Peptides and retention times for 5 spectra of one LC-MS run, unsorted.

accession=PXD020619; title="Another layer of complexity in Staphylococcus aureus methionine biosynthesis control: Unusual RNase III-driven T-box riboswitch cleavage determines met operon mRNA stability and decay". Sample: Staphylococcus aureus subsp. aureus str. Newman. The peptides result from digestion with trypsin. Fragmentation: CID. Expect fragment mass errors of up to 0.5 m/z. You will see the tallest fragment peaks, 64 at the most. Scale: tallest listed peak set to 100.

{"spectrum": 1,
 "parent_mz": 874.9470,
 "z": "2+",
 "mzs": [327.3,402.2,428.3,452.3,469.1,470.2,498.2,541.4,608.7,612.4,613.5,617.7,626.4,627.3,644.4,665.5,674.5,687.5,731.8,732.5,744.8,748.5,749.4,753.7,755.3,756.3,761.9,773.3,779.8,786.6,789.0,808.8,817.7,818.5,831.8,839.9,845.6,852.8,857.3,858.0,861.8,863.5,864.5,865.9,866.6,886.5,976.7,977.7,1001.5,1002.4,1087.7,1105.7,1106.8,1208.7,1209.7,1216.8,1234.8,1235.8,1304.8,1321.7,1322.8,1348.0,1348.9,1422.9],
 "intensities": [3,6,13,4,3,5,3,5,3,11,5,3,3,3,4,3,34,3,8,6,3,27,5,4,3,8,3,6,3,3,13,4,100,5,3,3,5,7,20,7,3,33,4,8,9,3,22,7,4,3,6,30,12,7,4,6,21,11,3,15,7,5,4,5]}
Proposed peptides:
#1 DGNDLEEIDK[+8.0142]AITTAK[+8.0142], probability 0.99
Assignments:
327.3,y3
402.2,b4
428.3,y4
498.2,b5-NH3
541.4,y5
612.4,y6
613.5,y6 13C
626.4,b6-H2O
627.3,b6-NH3
644.4,b6
674.5,y12 2+
748.5,y7
749.4,y7 13C
755.3,b7-H2O
756.3,b7-NH3
773.3,b7
789.0,y14 2+
817.7,y15 2+
845.6,y8-H2O
863.5,y8
864.5,y8 13C
865.9,parent-H2O 2+
886.5,b8
976.7,y9
977.7,y9 13C
1001.5,b9
1002.4,b9 13C
1087.7,y10-H2O
1105.7,y10
1106.8,y10 13C
1208.7,b11
1209.7,b11 13C
1216.8,y11-H2O
1234.8,y11
1235.8,y11 13C
1321.7,b12
1322.8,b12 13C
Retention time: 101.2 min

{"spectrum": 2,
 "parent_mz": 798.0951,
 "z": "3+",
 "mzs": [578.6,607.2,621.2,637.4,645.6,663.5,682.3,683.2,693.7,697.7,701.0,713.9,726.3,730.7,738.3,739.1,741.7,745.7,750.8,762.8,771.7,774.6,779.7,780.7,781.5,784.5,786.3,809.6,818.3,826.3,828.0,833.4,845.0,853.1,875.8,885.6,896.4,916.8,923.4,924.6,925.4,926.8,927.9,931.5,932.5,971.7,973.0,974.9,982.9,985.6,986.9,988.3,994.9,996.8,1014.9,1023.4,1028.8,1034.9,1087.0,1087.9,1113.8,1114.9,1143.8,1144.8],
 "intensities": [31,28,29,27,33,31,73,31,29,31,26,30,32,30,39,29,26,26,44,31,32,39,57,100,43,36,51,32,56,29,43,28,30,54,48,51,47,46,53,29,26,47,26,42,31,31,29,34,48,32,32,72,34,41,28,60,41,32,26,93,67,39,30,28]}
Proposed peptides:
#1 AFEGFK[+8.0142]VEQVK[+8.0142]DLFYATFTK[+8.0142], probability 0.99
Assignments:
745.7,b13-H2O 2+
853.1,y14 2+
885.6,y7
916.8,b8
994.9,y16 2+
1023.4,y17 2+
1087.9,y18 2+
1113.8,y9
1114.9,y9 13C
1143.8,b10
Retention time: 137.9 min

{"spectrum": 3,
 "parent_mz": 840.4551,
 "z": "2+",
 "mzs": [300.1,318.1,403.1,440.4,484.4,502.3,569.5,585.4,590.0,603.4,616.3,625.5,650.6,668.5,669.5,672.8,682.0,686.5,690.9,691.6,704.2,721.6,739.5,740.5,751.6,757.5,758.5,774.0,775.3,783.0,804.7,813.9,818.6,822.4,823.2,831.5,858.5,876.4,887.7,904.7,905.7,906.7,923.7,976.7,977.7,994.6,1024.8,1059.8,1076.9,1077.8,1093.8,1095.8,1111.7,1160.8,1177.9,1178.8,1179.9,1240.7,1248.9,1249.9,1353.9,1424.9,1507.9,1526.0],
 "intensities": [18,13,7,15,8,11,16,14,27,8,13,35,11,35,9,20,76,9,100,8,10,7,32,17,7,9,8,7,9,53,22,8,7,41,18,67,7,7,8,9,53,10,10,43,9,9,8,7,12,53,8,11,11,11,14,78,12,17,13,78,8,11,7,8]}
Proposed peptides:
#1 DSDIATTATK[+8.0142]VELATK[+8.0142], probability 0.99
Assignments:
318.1,b3
403.1,a4
440.4,y4
484.4,b5-H2O
502.3,b5
569.5,y5
585.4,b6-H2O
590.0,y11 2+
603.4,b6
625.5,y12 2+
668.5,y6
669.5,y6 13C
682.0,y13 2+
686.5,b7-H2O
739.5,y14 2+
757.5,b8-H2O
774.0,y15-H2O 2+
783.0,y15 2+
804.7,y7
831.5,parent-H2O 2+
858.5,b9-H2O
876.4,b9
887.7,y8-H2O
905.7,y8
906.7,y8 13C
976.7,y9
977.7,y9 13C
994.6,b10-H2O
1059.8,y10-H2O
1077.8,y10
1093.8,b11-H2O
1111.7,b11
1160.8,y11-H2O
1178.8,y11
1179.9,y11 13C
1240.7,b12
1249.9,y12
1353.9,b13
1424.9,b14
1507.9,b15-H2O
1526.0,b15
Retention time: 77.0 min

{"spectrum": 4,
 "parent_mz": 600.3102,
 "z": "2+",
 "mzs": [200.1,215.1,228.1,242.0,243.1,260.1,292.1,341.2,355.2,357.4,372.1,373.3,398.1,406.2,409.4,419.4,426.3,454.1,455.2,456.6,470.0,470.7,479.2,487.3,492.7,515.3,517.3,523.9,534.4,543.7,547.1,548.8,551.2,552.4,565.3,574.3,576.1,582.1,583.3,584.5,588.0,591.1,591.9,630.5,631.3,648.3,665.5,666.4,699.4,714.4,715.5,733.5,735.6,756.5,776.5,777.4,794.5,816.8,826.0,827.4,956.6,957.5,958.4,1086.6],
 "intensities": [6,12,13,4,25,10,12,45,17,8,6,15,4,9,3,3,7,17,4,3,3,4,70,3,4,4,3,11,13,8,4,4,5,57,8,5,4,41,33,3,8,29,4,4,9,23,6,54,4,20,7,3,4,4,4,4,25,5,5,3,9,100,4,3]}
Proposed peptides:
#1 LEYQNPGGSVK[+8.0142], probability 0.99
Assignments:
215.1,a2
228.1,y5 2+
243.1,b2
341.2,y3
406.2,b3
479.2,y9 2+
517.3,b4-NH3
534.4,b4 or y6-H2O
543.7,y10 2+
552.4,y6
591.1,parent-H2O 2+
631.3,b5-NH3
648.3,b5
666.4,y7
777.4,y8-NH3
794.5,y8
957.5,y9
958.4,y9 13C
1086.6,y10
Retention time: 43.9 min

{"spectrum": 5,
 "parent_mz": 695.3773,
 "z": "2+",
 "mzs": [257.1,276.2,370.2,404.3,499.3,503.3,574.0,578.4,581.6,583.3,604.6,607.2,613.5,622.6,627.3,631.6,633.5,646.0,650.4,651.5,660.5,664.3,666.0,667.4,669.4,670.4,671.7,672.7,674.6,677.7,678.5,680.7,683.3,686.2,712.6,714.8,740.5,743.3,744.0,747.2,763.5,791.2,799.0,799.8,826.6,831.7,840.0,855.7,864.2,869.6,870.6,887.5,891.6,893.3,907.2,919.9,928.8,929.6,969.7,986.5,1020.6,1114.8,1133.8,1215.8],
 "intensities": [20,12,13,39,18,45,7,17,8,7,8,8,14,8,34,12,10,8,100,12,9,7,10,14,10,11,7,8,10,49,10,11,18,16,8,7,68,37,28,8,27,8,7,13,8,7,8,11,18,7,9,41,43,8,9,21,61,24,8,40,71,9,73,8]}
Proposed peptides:
#1 [+57.0215]-AQIEQIFVQTR, probability 0.90
Assignments:
257.1,b2
276.2,y2
370.2,b3
404.3,y3
499.3,b4
503.3,y4
622.6,y10-H2O 2+
627.3,b5
631.6,y10 2+
650.4,y5
651.5,y5 13C
686.2,parent-H2O 2+
740.5,b6
763.5,y6
869.6,b7-H2O
887.5,b7
891.6,y7
986.5,b8
1020.6,y8
1114.8,b9
1133.8,y9
1215.8,b10
Retention time: 86.6 min